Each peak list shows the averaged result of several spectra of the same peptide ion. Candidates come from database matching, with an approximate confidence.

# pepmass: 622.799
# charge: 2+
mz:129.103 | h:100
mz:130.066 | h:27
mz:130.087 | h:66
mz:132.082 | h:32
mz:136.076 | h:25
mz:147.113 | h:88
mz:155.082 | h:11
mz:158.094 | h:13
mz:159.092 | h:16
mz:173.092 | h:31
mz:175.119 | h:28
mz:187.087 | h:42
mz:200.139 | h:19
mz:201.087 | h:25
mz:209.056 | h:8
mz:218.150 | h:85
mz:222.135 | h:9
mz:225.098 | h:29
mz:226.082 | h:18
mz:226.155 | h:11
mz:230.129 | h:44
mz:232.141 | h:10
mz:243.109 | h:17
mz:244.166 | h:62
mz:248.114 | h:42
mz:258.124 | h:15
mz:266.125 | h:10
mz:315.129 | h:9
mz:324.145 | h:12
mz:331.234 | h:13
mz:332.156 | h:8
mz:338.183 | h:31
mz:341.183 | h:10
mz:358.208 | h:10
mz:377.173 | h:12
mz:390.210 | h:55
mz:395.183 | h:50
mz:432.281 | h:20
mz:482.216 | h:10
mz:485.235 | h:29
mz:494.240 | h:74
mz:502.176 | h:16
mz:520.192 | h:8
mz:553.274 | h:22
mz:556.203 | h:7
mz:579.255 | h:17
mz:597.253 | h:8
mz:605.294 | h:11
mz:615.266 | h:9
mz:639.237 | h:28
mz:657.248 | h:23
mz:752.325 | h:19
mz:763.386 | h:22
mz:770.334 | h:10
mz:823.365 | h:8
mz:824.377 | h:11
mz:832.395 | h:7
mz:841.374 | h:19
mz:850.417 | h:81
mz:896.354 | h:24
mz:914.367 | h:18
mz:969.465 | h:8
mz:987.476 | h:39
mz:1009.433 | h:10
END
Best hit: AWHSS(+27.99)SETIAK
Match probability: 0.65
Close rivals: AWHSSS(+27.99)ETIAK - 0.35
Positional isomers that this scan does not fully resolve.
Peak assignments (top candidate): 129.103: y1-H2O, 147.113: y1, 218.150: y2, 850.417: y8, 494.240: y9(2+), 130.087: y1-NH3, 395.183: b3, 230.129: a2, 987.476: y9, 225.098: internal-HS, 485.235: y9-H2O(2+), 896.354: b8-H2O, 763.386: y7, 432.281: y4, 200.139: y2-H2O, 914.367: b8, 159.092: immonium W, 258.124: b2, 331.234: y3, 324.145: internal-WH, 377.173: b3-H2O, 482.216: b4, 1009.433: b9-H2O, 969.465: y9-H2O

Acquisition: The sample analysed here came from Escherichia coli. Frag. method: HCD.